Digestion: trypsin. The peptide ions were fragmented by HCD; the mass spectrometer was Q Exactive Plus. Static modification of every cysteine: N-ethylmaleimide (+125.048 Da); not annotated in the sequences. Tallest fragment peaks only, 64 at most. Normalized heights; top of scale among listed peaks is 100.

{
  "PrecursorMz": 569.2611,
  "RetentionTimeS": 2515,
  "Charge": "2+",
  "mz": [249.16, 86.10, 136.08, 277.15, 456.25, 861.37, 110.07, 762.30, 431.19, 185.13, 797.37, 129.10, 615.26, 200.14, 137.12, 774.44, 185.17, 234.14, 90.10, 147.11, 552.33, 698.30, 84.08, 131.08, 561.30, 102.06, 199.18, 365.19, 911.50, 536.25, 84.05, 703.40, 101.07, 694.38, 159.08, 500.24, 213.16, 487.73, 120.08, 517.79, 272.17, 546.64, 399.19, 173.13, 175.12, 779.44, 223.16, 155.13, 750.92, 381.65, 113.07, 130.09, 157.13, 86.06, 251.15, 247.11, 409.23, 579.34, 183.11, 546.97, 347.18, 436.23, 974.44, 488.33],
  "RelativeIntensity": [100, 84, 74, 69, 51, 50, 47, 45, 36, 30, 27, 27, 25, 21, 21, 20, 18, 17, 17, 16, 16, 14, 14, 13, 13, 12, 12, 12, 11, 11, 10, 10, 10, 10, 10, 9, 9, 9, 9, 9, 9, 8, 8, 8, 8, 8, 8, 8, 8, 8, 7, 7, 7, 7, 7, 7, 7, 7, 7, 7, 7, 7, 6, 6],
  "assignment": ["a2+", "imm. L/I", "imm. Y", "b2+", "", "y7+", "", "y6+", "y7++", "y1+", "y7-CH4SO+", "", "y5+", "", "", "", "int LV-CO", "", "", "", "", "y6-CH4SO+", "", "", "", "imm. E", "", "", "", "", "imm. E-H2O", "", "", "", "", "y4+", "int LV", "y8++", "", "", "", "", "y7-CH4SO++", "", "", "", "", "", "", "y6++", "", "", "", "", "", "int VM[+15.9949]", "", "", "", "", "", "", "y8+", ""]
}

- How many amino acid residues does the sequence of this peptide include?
  It contains 9 residues.

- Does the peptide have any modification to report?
  Yes, the peptide is modified: oxidation on M4 and a heavy SILAC label on R9.

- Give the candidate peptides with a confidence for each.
    YLVM[+15.9949]DEADR[+10.0083] - 99%

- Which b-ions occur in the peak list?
  b2.